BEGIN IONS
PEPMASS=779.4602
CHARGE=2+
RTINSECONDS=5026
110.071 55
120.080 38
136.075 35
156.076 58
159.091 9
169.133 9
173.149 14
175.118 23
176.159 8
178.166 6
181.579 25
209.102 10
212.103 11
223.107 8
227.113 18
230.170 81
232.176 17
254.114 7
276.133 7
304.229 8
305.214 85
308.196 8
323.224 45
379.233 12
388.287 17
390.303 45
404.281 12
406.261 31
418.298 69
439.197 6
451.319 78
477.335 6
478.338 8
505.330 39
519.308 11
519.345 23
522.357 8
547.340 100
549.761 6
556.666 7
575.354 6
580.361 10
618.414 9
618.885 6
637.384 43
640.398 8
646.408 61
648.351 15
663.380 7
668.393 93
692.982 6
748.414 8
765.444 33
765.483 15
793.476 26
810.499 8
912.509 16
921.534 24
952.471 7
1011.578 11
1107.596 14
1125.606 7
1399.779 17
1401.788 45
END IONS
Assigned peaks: 547.340 b2 | 305.214 tag ion | 451.319 y1 | 418.298 b1 | 646.408 b3 | 390.303 a1 | 637.384 y3 | 120.080 imm(F) | 765.444 y4 | 793.476 b4 | 921.534 b5 | 519.345 a2 | 912.509 y5 | 765.483 a4 | 1107.596 b7 | 1011.578 y6 | 580.361 y2 | 618.414 a3 | 748.414 y4-NH3
Rank 1: (tmtpro)-LEVFQGEK(tmtpro) - very high, 99%
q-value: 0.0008
Source protein: cGMP-dependent protein kinase 2 (Prkg2, Q61410)
Protein positions: 213-220
Species: Mus musculus

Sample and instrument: Taxonomy: Mus musculus. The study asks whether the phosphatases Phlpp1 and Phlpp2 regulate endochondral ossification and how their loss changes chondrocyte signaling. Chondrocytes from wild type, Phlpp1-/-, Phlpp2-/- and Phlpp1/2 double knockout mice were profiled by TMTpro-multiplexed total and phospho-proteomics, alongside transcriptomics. Recorded for this sample: material: chondrocytes; extract: total protein (unenriched); fraction: 09. Proteolysis was carried out with trypsin. Measurements were performed with Orbitrap Fusion Lumos as the instrument.